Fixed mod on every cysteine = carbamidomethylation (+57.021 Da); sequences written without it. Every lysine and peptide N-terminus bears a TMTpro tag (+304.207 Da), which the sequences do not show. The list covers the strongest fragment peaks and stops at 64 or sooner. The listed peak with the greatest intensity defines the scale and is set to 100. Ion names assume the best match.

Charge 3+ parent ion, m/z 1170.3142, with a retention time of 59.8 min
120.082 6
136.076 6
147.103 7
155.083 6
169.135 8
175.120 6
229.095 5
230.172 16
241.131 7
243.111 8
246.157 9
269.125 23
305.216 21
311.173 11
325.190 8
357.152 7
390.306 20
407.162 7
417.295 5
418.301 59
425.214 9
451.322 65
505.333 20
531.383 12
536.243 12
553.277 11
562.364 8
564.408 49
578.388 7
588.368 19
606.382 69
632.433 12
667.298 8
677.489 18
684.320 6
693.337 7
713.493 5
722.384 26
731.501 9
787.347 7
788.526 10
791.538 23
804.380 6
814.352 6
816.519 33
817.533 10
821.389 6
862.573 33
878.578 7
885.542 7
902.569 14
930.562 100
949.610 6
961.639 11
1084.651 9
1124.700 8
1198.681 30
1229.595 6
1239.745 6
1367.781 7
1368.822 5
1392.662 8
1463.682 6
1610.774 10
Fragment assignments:
451.32,y1
564.41,y2
677.49,y3
791.54,y4
862.57,y5
961.64,y6
1124.70,y7
1367.78,y9
418.30,b1
505.33,b2
606.38,b3
816.52,b5
930.56,b6
1198.68,b9
588.37,b3-H2O
390.31,a1
578.39,a3
788.53,a5
902.57,a6
155.08,internal PG
229.10,internal NN
243.11,internal NQ
269.13,internal NPG
311.17,internal NPV
325.19,internal PLN
357.15,internal NNQ
425.21,internal NPVN
553.28,internal PVNNQ
684.32,internal PVNNQM
120.08,imm(F)
136.08,imm(Y)
305.22,whole tag
Likeliest peptide: ISTPLNPGNPVNNQMFIQDYVANLLK 99%
Modified residues: only the fixed ones
Precursor mass error: +4.6 ppm
Intensity explained: 73%
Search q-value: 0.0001
Species: Mus musculus
Neutral mass: 3507.921 Da
Residues the ladder does not order: P4-L5, P7-N9, P10-I17, Q18-D19
Looks chimeric with: LLTVFAYGTYADYLAEAR, 2+, precursor 1171.13. Ions: y1 175.12, y2 246.16, b2 531.38, b3 632.43, y6 722.38, b4 731.50, b6 949.61, y13 1463.68

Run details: Biological source: Mus musculus. Sample conditions: material: medial prefrontal cortex. Proteins were proteolysed with trypsin. Measured on Orbitrap Fusion Lumos.